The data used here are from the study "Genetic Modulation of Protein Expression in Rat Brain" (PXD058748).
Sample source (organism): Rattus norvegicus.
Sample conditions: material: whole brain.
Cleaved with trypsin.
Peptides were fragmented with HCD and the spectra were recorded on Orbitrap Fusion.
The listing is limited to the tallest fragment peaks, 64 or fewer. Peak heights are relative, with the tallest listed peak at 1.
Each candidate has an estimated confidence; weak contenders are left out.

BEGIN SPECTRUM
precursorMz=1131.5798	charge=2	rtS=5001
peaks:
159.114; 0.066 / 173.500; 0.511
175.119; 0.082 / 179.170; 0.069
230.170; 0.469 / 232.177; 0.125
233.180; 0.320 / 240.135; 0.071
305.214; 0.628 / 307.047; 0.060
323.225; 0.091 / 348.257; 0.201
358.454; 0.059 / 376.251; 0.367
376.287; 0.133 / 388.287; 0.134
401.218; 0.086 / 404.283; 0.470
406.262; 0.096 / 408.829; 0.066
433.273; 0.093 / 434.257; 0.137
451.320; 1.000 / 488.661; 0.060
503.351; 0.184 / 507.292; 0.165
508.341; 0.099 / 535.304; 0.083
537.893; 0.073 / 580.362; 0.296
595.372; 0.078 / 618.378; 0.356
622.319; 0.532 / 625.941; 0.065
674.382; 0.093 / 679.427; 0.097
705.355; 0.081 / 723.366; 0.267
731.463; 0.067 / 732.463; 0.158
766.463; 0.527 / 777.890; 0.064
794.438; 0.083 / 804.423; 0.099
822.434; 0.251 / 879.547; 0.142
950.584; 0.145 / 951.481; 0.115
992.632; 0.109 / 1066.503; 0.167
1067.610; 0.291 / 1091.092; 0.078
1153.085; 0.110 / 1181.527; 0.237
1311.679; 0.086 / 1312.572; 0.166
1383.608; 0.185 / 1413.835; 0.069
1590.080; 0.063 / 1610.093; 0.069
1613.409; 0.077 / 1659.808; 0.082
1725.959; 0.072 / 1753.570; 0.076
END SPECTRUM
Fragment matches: whole tag (305.214), a1 (348.257), b1 (376.251), y1 (451.320), b2 (507.292), y2 (580.362), b3 (622.319), y3 (679.427), b4-H2O (705.355), b4 (723.366), y4 (766.463), a5 (794.438), b5-H2O (804.423), b5 (822.434), y5 (879.547), y6 (950.584), b6 (951.481), b7 (1066.503), b8 (1181.527), y9 (1311.679), b9 (1312.572), b10 (1383.608)
Best candidate: [TMTpro]-AMDTVEDDMAISVEK[TMTpro] (confidence 99%)
Modifications: a TMTpro tag on the N-terminus and a TMTpro tag on K15 | Chemical formula: C83[13C]14H162N18[15N]4O34S2 | Theoretical neutral mass: 2261.1416 Da | Precursor mass error: +1.5 ppm | Matched intensity: 51% | Observed mass: 2261.145 Da